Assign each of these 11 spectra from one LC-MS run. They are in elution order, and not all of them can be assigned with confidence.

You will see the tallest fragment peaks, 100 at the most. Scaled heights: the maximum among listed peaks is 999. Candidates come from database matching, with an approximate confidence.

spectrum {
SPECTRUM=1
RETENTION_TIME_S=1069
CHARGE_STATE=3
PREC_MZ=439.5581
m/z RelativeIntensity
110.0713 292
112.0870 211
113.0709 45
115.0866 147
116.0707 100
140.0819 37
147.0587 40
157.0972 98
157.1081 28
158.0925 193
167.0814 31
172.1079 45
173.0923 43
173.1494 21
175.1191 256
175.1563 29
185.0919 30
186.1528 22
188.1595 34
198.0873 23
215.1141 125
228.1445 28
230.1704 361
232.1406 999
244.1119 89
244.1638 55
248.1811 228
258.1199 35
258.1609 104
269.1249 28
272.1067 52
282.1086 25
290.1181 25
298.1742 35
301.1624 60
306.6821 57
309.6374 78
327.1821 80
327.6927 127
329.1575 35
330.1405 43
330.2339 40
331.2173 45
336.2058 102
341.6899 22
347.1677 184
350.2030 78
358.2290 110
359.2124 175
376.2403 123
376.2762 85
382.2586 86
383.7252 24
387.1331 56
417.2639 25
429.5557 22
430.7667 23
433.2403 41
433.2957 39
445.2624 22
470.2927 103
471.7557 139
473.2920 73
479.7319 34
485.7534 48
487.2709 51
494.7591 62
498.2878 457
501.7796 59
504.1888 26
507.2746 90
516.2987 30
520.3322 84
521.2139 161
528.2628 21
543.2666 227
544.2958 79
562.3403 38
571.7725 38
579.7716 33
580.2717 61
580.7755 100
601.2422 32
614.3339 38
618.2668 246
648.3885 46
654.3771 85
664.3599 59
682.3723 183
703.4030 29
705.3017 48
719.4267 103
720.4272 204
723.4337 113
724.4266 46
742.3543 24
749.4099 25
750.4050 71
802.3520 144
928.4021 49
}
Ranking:
1) [+229.1629]-ERPSPC[+71.0371]N[+0.9840]GR - good
Marked peaks: y1 at 175.1191, y2 at 232.1406, y3 at 347.1677, y4 at 521.2139, y5 at 618.2668, y5^2+ at 309.6374, y6 at 705.3017, y7 at 802.3520, y8^2+ at 479.7319, b1 at 359.2124, b2^2+ at 258.1609, b4^2+ at 350.2030, b6^2+ at 485.7534, b7^2+ at 543.2666, b8^2+ at 571.7725, y1-H2O at 157.1081, y1-NH3 at 158.0925, y2-NH3 at 215.1141, y3-H2O at 329.1575, y3-NH3 at 330.1405, y4-NH3 at 504.1888, y5-NH3 at 601.2422, b2-NH3 at 498.2878, b3-NH3^2+ at 298.1742, b4-NH3 at 682.3723, b4-NH3^2+ at 341.6899, a1 at 331.2173, int PS-CO at 157.0972, int PS-H2O at 167.0814, int PS at 185.0919, int PC[+71.0371]-CO at 244.1119, int PC[+71.0371] at 272.1067, int PC[+71.0371]N[+0.9840] at 387.1331, Imm-R-NH3 at 112.0870, cleaved tag at 230.1704

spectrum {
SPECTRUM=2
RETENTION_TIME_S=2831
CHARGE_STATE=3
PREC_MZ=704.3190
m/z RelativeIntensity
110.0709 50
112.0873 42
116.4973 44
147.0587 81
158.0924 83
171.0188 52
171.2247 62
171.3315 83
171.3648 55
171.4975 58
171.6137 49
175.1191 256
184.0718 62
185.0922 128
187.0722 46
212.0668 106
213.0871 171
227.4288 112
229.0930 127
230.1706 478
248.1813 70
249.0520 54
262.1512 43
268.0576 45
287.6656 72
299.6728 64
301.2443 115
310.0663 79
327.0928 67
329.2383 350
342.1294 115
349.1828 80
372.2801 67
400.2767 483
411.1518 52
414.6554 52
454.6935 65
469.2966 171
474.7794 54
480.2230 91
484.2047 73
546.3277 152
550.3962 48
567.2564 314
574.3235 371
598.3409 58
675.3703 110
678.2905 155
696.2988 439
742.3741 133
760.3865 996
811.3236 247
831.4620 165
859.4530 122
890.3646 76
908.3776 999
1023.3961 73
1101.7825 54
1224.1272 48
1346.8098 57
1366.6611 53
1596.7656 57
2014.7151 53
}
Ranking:
1) [+229.1629]-VAC[+71.0371]EGVNNDPDESMSSR isolated at M+1 - good
Marked peaks: y1 at 175.1191, y2 at 262.1512, y3 at 349.1828, y4 at 480.2230, y5 at 567.2564, y6 at 696.2988, y7 at 811.3236, y8 at 908.3776, y8^2+ at 454.6935, y9 at 1023.3961, b1 at 329.2383, b2 at 400.2767, b3 at 574.3235, b5 at 760.3865, b6 at 859.4530, y1-NH3 at 158.0924, y6-H2O at 678.2905, y8-H2O at 890.3646, b5-H2O at 742.3741, a1 at 301.2443, a2 at 372.2801, a3 at 546.3277, a6 at 831.4620, int DP-CO at 185.0922, int EG at 187.0722, int DP at 213.0871, int NN at 229.0930, int PDE at 342.1294, Imm-R-NH3 at 112.0873, cleaved tag at 230.1706

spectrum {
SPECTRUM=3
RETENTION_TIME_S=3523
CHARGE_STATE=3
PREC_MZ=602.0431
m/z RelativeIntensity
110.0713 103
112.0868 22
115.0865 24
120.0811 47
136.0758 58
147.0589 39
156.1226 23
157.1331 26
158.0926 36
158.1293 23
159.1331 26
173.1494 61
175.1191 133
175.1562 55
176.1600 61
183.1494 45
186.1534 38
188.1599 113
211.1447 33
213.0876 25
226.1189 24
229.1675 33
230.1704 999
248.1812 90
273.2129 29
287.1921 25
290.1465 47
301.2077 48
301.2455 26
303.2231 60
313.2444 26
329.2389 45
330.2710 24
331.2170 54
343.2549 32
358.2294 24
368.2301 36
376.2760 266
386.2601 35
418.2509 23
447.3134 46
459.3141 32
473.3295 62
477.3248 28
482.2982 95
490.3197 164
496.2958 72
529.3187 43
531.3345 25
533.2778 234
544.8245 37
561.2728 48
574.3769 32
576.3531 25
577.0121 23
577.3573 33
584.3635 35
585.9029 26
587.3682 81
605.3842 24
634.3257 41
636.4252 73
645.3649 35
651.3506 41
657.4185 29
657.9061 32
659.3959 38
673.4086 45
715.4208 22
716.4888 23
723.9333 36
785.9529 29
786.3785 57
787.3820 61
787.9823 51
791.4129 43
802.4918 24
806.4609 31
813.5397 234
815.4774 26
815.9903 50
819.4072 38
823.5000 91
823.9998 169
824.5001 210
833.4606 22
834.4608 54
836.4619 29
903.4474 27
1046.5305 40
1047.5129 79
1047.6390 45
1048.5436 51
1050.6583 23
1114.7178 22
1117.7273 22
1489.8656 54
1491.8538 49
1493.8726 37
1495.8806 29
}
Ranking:
1) (+229.16)-TSDTK(+229.16)PIINK(+229.16) - firm
Marked peaks: y1 at 376.2760, y2 at 490.3197, y4 at 716.4888, y5 at 813.5397, y6^2+ at 585.9029, y7^2+ at 636.4252, b1 at 331.2170, b2 at 418.2509, b3 at 533.2778, b4 at 634.3257, b5^2+ at 496.2958, b6^2+ at 544.8245, b8^2+ at 657.9061, a1 at 303.2231, cleaved tag at 230.1704

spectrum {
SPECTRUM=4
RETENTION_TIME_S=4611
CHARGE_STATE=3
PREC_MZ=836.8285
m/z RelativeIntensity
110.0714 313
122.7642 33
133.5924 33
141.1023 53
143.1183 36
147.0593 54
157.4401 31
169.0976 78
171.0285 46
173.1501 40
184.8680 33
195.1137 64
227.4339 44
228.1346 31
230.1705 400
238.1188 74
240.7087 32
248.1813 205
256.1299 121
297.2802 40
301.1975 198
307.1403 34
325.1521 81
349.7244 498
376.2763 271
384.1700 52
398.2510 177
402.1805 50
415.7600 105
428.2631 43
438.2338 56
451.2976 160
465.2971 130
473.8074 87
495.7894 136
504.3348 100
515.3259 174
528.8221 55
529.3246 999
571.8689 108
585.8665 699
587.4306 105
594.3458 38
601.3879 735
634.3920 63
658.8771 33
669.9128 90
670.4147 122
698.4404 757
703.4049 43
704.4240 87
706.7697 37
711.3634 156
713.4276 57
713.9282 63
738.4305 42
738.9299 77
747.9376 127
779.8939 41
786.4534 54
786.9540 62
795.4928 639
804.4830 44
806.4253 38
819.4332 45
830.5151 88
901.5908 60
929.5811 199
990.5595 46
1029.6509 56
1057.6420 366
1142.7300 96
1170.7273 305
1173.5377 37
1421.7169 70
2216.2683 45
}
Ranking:
1) [+229.1629]-K[+229.1629]GEGVQLPASC[+71.0371]LPPPQK[+229.1629] isolated at M+1 - good
Marked peaks: y1 at 376.2763, y2 at 504.3348, y3 at 601.3879, y3^2+ at 301.1975, y4 at 698.4404, y4^2+ at 349.7244, y5 at 795.4928, y5^2+ at 398.2510, b1 at 587.4306, b4 at 830.5151, b4^2+ at 415.7600, b5 at 929.5811, b5^2+ at 465.2971, b6 at 1057.6420, b6^2+ at 529.3246, b7 at 1170.7273, b7^2+ at 585.8665, b8^2+ at 634.3920, b9^2+ at 669.9128, b10^2+ at 713.4276, b10-H2O^2+ at 704.4240, a5 at 901.5908, a6 at 1029.6509, a7 at 1142.7300, int PA-CO at 141.1023, int PA at 169.0976, int PP at 195.1137, int VQ at 228.1346, int PAS-H2O at 238.1188, int PAS at 256.1299, cleaved tag at 230.1705, b9^2+ iso1 at 670.4147, b10^2+ iso1 at 713.9282

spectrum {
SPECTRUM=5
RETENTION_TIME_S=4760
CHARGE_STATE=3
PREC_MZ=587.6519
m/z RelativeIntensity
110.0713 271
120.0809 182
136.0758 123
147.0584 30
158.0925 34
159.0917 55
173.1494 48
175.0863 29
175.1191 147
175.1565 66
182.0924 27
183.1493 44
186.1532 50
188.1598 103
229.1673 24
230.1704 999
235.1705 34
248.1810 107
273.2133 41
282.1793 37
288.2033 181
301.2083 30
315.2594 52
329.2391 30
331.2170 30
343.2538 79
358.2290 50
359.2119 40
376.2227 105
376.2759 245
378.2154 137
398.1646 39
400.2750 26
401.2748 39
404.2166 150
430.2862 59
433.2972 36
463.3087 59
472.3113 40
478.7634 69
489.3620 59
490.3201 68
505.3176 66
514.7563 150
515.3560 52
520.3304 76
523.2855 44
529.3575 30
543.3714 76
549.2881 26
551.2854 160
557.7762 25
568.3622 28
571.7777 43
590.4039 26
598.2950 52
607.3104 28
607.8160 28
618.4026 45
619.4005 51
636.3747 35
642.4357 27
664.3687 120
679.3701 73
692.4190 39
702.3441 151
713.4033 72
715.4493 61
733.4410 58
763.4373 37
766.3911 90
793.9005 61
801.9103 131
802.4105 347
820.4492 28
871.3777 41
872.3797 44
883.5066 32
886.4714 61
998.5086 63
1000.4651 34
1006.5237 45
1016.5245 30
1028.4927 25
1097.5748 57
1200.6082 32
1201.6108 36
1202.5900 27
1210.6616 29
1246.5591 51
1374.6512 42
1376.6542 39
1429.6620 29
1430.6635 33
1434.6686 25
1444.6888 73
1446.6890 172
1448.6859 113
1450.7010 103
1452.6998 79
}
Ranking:
1) (+229.16)-C(+71.04)FIVGADNVGSK(+229.16) and a sodium ion in place of a proton (+21.982 Da), position not fixed by the fragments - tentative
Marked peaks: y1 at 376.2759, y2 at 463.3087, y3 at 520.3304, y4 at 619.4005, y5 at 733.4410, y8 at 998.5086, y9 at 1097.5748, y9^2+ at 549.2881, y10 at 1210.6616, y11^2+ at 679.3701, b1 at 404.2166, b2 at 551.2854, b3 at 664.3687, b4 at 763.4373, a1 at 376.2227, a2 at 523.2855, a3 at 636.3747, Imm-F at 120.0809, cleaved tag at 230.1704

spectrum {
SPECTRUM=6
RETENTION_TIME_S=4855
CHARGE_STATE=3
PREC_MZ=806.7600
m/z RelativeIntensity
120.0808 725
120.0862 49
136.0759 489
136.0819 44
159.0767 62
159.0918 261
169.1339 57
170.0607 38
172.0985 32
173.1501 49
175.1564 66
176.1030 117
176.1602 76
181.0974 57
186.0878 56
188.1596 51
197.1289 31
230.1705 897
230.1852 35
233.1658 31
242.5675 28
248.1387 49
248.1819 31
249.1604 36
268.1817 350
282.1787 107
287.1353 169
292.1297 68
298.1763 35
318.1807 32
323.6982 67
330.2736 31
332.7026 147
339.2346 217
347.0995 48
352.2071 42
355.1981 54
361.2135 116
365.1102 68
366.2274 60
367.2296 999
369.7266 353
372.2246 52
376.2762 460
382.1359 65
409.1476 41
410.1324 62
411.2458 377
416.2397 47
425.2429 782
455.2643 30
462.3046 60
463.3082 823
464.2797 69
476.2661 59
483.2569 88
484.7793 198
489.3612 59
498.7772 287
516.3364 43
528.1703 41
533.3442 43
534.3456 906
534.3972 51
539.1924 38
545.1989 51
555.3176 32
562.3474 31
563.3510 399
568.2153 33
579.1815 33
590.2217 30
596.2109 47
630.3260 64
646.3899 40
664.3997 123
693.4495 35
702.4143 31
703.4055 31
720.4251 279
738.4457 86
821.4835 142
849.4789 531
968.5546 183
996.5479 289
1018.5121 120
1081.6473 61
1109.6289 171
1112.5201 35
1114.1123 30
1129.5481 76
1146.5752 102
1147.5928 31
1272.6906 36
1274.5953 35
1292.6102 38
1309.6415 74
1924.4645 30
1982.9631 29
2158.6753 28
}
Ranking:
1) (+229.16)-HPVTGQFLYQDS(-18.01)NWASK(+229.16) - tentative
2) (+229.16)-HPVTGQFLYQD(-18.01)SNWASK(+229.16) - tentative
The doubt is over which residue is modified.
Marked peaks for the first candidate: y1 at 376.2762, y2 at 463.3082, y3 at 534.3456, y4 at 720.4251, y7 at 1018.5121, y8 at 1146.5752, y9 at 1309.6415, b1 at 367.2296, b2 at 464.2797, b3 at 563.3510, b3^2+ at 282.1787, b4 at 664.3997, b4^2+ at 332.7026, b5^2+ at 361.2135, b6 at 849.4789, b6^2+ at 425.2429, b7 at 996.5479, b7^2+ at 498.7772, b8 at 1109.6289, b8^2+ at 555.3176, b9 at 1272.6906, y3-H2O at 516.3364, y4-H2O at 702.4143, y8-NH3 at 1129.5481, y9-NH3 at 1292.6102, b4-H2O at 646.3899, b4-H2O^2+ at 323.6982, b5-H2O at 703.4055, b5-H2O^2+ at 352.2071, b6-H2O^2+ at 416.2397, a1 at 339.2346, a6 at 821.4835, a7 at 968.5546, int TG at 159.0767, int PV-CO at 169.1339, int GQ at 186.0878, int PV at 197.1289, int TGQ at 287.1353, int YQ at 292.1297, int PVT at 298.1763, int PVTG at 355.1981, int PVTGQ at 483.2569, int PVTGQF at 630.3260, Imm-F at 120.0808, Imm-Y at 136.0759, Imm-W at 159.0918, cleaved tag at 230.1705

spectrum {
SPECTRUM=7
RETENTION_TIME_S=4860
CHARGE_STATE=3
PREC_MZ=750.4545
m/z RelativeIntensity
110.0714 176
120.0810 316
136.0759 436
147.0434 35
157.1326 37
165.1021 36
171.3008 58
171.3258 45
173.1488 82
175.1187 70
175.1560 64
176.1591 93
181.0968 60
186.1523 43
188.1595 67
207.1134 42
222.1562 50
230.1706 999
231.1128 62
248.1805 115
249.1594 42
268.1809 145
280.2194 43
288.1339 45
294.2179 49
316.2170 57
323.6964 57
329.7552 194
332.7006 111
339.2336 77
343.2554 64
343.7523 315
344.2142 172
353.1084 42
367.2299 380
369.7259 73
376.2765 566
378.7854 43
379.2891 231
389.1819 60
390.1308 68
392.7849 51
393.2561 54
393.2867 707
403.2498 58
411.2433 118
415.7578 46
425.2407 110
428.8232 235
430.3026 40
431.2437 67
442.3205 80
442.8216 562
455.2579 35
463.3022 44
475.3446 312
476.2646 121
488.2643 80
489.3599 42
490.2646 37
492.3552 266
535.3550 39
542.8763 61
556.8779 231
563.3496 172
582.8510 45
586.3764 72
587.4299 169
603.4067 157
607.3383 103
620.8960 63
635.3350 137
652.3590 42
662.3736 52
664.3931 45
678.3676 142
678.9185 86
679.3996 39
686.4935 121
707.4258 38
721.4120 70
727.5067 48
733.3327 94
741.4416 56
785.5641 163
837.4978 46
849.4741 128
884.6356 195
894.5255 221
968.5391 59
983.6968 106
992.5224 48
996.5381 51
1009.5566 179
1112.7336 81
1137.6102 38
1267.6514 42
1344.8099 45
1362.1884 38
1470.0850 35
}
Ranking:
1) (+229.16)-K(+229.16)VVVVEQN(+0.98)GSFQVK(+229.16) - firm
Marked peaks: y1 at 376.2765, y2 at 475.3446, y3 at 603.4067, y5 at 837.4978, y6 at 894.5255, y7 at 1009.5566, y8 at 1137.6102, b1 at 587.4299, b1^2+ at 294.2179, b2 at 686.4935, b2^2+ at 343.7523, b3 at 785.5641, b3^2+ at 393.2867, b4 at 884.6356, b4^2+ at 442.8216, b5 at 983.6968, b5^2+ at 492.3552, b6 at 1112.7336, b6^2+ at 556.8779, y3-NH3 at 586.3764, y4-NH3^2+ at 367.2299, y7-NH3 at 992.5224, b10-H2O^2+ at 741.4416, Imm-F at 120.0810, cleaved tag at 230.1706

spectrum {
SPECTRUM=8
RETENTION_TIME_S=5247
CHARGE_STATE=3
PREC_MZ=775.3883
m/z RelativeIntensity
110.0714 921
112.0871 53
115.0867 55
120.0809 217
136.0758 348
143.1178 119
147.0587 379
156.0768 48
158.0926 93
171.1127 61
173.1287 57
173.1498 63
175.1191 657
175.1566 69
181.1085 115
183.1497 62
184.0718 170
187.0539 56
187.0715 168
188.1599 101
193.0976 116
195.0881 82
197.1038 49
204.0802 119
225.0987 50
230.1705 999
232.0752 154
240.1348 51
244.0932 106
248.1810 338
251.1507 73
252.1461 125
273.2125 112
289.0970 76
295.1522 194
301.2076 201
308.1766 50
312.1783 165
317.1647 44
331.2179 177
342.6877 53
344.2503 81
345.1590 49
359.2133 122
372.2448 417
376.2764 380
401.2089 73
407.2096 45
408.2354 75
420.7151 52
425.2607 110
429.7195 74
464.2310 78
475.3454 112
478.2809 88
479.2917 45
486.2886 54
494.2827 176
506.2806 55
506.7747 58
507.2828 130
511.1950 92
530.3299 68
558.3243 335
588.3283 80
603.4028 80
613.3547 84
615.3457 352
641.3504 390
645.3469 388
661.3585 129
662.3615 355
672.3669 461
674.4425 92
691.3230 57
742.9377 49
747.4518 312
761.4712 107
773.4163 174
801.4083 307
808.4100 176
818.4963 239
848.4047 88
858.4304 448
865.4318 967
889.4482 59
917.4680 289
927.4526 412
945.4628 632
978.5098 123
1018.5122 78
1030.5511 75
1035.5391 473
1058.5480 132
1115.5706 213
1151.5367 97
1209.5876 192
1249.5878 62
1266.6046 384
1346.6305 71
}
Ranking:
1) [+229.1629]-AAWGGEGSLGC[+71.0371]GIGYGYLHR - good
Marked peaks: y1 at 175.1191, y2 at 312.1783, y3 at 425.2607, y4 at 588.3283, y5 at 645.3469, y6 at 808.4100, y7 at 865.4318, y8 at 978.5098, y9 at 1035.5391, y10 at 1209.5876, y11 at 1266.6046, b1 at 301.2076, b2 at 372.2448, b3 at 558.3243, b4 at 615.3457, b5 at 672.3669, b6 at 801.4083, b7 at 858.4304, b8 at 945.4628, b9 at 1058.5480, b10 at 1115.5706, b12 at 1346.6305, y1-NH3 at 158.0926, y2-NH3 at 295.1522, y3-NH3 at 408.2354, y7-NH3 at 848.4047, y9-NH3 at 1018.5122, y11-NH3 at 1249.5878, b8-H2O at 927.4526, a1 at 273.2125, a2 at 344.2503, a3 at 530.3299, a6 at 773.4163, a8 at 917.4680, a9 at 1030.5511, int LG-CO at 143.1178, int LG at 171.1127, int GE at 187.0715, int GC[+71.0371]-CO at 204.0802, int GC[+71.0371] at 232.0752, int GGE at 244.0932, int LH at 251.1507, int GC[+71.0371]G at 289.0970, int LGC[+71.0371] at 345.1590, Imm-H at 110.0714, Imm-R-NH3 at 112.0871, Imm-Y at 136.0758, cleaved tag at 230.1705

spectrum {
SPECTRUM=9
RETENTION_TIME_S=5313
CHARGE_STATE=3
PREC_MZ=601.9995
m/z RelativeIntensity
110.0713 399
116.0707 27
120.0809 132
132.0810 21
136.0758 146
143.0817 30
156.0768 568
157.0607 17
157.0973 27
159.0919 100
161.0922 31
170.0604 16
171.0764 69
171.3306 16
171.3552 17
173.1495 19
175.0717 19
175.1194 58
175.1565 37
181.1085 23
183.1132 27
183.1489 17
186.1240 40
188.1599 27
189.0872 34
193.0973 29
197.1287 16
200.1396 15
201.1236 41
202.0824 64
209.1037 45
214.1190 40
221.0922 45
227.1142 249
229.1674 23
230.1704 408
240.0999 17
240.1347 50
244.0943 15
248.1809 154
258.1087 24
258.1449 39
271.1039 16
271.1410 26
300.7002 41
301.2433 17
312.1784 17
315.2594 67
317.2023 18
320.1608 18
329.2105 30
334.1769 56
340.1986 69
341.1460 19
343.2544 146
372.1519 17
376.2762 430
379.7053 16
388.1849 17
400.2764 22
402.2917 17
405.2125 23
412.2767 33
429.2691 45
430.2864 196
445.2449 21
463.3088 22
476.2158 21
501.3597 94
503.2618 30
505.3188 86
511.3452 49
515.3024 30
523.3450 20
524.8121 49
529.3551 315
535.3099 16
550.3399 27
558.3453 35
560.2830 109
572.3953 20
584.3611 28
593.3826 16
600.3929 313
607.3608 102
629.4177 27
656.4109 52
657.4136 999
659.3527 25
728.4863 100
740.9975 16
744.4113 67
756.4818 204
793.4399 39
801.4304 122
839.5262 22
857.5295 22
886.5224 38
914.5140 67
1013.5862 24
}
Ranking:
1) (+229.16)-ISVAGVTSSNVGYLAH - firm
Marked peaks: y1 at 156.0768, y2 at 227.1142, y3 at 340.1986, y4 at 503.2618, y5 at 560.2830, y6 at 659.3527, b1 at 343.2544, b2 at 430.2864, b3 at 529.3551, b4 at 600.3929, b5 at 657.4136, b6 at 756.4818, b7 at 857.5295, y2-H2O at 209.1037, b2-H2O at 412.2767, b3-H2O at 511.3452, b7-H2O at 839.5262, b9-H2O at 1013.5862, a1 at 315.2594, a2 at 402.2917, a3 at 501.3597, a4 at 572.3953, a5 at 629.4177, a6 at 728.4863, int SS-H2O at 157.0607, int GV at 157.0973, int TS-CO at 161.0922, int TS-H2O at 171.0764, int SS at 175.0717, int VT-H2O at 183.1132, int NV-CO at 186.1240, int TS at 189.0872, int GY-CO at 193.0973, int VT at 201.1236, int SN at 202.0824, int NV at 214.1190, int GY at 221.0922, int SVA-H2O at 240.1347, int SVA at 258.1449, int NVG at 271.1410, int VGY at 320.1608, int GYL at 334.1769, int SSNV at 388.1849, int GYLA at 405.2125, Imm-H at 110.0713, Imm-Y at 136.0758, cleaved tag at 230.1704

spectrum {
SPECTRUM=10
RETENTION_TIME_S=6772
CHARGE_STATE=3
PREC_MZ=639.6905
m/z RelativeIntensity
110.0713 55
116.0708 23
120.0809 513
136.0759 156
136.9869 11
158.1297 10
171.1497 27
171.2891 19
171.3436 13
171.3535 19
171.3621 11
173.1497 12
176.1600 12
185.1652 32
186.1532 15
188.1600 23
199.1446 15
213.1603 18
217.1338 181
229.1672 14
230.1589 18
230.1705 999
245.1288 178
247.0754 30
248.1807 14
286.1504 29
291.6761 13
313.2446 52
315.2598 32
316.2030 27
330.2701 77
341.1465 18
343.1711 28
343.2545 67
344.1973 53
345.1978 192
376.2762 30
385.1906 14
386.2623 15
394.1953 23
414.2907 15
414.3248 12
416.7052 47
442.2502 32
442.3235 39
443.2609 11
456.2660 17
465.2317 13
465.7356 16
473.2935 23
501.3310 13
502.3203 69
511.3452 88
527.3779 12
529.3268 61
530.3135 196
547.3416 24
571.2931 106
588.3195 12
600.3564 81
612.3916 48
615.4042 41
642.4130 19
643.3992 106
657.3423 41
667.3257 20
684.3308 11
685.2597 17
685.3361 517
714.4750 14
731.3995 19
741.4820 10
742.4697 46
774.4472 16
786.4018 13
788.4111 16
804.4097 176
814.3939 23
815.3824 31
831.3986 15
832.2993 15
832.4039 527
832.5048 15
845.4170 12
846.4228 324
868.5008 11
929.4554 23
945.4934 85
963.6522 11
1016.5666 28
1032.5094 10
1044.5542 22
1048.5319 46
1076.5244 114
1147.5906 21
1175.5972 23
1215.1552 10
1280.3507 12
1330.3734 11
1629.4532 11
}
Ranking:
1) (+229.16)-DPENFPFVVLGN(-17.03)K(+229.16) - fair
Marked peaks: y1 at 376.2762, y2 at 473.2935, y3 at 530.3135, y4 at 643.3992, y5 at 742.4697, b1 at 345.1978, b2 at 442.2502, b3 at 571.2931, b4 at 685.3361, b5 at 832.4039, b6 at 929.4554, b7 at 1076.5244, b8 at 1175.5972, y2-NH3 at 456.2660, b4-H2O at 667.3257, b5-H2O at 814.3939, b5-NH3 at 815.3824, a4 at 657.3423, a5 at 804.4097, a7 at 1048.5319, int PEN at 341.1465, int PFV at 344.1973, Imm-F at 120.0809, cleaved tag at 230.1705

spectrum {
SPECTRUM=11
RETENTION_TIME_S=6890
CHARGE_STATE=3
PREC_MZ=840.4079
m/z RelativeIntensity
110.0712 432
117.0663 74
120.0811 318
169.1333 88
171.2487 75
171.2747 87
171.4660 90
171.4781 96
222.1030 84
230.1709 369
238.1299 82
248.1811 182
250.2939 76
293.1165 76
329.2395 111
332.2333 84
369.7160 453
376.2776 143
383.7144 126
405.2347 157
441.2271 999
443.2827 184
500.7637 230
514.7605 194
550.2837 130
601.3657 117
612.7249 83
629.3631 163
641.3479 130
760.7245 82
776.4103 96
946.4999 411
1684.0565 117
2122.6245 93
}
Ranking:
1) (+229.16)-VNWHDFAFFDPVM(+15.99)YESLR isolated at M+1 - fair
Marked peaks: b1 at 329.2395, b2 at 443.2827, b3 at 629.3631, b4^2+ at 383.7144, b5^2+ at 441.2271, b6^2+ at 514.7605, b7^2+ at 550.2837, y8-CH4SO at 946.4999, a3 at 601.3657, int YE at 293.1165, Imm-H at 110.0712, Imm-F at 120.0811, cleaved tag at 230.1709

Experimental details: The sample is from Homo sapiens. Recorded for this sample: strain: HUDEP2; material: cells; mixed conditions: wild type and HBB knockout. Digestion of the proteins employed trypsin. MS instrument: LTQ Orbitrap | fragmentation: HCD.